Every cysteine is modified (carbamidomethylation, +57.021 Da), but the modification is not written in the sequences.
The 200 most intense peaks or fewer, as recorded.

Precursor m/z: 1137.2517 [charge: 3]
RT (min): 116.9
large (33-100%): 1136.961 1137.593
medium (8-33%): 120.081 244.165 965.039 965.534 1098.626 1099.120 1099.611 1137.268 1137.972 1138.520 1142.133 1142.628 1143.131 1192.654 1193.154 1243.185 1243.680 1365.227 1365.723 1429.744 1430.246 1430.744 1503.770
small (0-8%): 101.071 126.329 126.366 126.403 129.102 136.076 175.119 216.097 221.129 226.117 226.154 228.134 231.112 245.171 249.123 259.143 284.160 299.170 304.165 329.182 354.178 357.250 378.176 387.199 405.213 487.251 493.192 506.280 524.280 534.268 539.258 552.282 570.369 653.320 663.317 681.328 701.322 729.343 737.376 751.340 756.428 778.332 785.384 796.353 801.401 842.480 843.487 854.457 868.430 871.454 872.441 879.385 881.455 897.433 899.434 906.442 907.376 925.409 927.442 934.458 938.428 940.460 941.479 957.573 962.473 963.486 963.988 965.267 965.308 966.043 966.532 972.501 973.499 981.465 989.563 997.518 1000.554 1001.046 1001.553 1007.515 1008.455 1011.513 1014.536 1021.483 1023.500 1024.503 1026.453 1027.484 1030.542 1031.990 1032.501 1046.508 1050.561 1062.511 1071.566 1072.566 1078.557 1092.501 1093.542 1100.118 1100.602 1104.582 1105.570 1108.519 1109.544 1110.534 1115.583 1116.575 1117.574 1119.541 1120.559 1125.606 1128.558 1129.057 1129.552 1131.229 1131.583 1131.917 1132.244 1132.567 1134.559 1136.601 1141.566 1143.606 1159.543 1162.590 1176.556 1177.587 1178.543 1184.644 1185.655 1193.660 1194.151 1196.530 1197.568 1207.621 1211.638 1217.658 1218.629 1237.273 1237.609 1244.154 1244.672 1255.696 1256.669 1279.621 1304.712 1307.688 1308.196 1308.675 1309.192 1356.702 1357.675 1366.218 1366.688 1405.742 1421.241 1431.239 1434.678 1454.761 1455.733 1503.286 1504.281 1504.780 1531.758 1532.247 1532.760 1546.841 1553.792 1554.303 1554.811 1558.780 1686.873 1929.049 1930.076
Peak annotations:
mz,ion
244.165,y2
357.250,y3
570.369,y5
756.428,y7
871.454,y8
972.501,y9
1071.566,y10
1184.644,y11
1255.696,y12
1546.841,y14
1929.049,y18
965.039,y18^2+
1000.554,y19^2+
1098.626,y21^2+
1142.133,y22^2+
1192.654,y23^2+
1243.185,y24^2+
1307.688,y25^2+
1365.227,y26^2+
1429.744,y27^2+
1503.286,y28^2+
1553.792,y29^2+
304.165,b3
405.213,b4
552.282,b5
681.328,b6
796.353,b7
925.409,b8
1026.453,b9
226.154,y2-H2O
1356.702,y26-NH3^2+
1421.241,y27-NH3^2+
387.199,b4-H2O
534.268,b5-H2O
663.317,b6-H2O
778.332,b7-H2O
907.376,b8-H2O
1196.530,b11-H2O
129.102,a2
1131.229,precursor-H2O^3+
1131.583,precursor-NH3^3+
221.129,int(FT-CO)
231.112,int(FT-H2O)
249.123,int(FT)
284.160,int(SPV)
493.192,int(TFED)
120.081,F immonium
136.076,Y immonium
965.534,y18^2+ isotope
966.043,y18^2+ 2nd isotope
973.499,y9 isotope
1072.566,y10 isotope
1099.120,y21^2+ isotope
1131.917,precursor-NH3^3+ isotope
1132.244,precursor-NH3^3+ 2nd isotope
1142.628,y22^2+ isotope
1143.131,y22^2+ 2nd isotope
1185.655,y11 isotope
1193.154,y23^2+ isotope
1193.660,y23^2+ 2nd isotope
1194.151,y23^2+ 3rd isotope
1243.680,y24^2+ isotope
1308.196,y25^2+ isotope
1365.723,y26^2+ isotope
1366.218,y26^2+ 2nd isotope
1430.246,y27^2+ isotope
1430.744,y27^2+ 2nd isotope
1431.239,y27^2+ 3rd isotope
1554.303,y29^2+ isotope
1554.811,y29^2+ 2nd isotope
Best hit: GVFTFEDETTSPVAPATLYKALVTDADNVIPK
Confidence: confident
PTMs: none | Calculated mass: 3408.7341 Da | Bond coverage: 21 of 31 | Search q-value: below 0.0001 | Residues the ladder does not order: G1-F3, P12-V13, P15-L18, Y19-K20, A26-D27, N28-V29, P31-K32

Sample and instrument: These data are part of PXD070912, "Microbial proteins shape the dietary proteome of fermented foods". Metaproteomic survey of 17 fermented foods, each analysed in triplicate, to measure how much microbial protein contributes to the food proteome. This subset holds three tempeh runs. Sample details: material: tempeh; extract: SDS lysate, S-Trap tryptic peptides. Digest: trypsin. How were the spectra acquired? On Orbitrap Exploris 480, using HCD.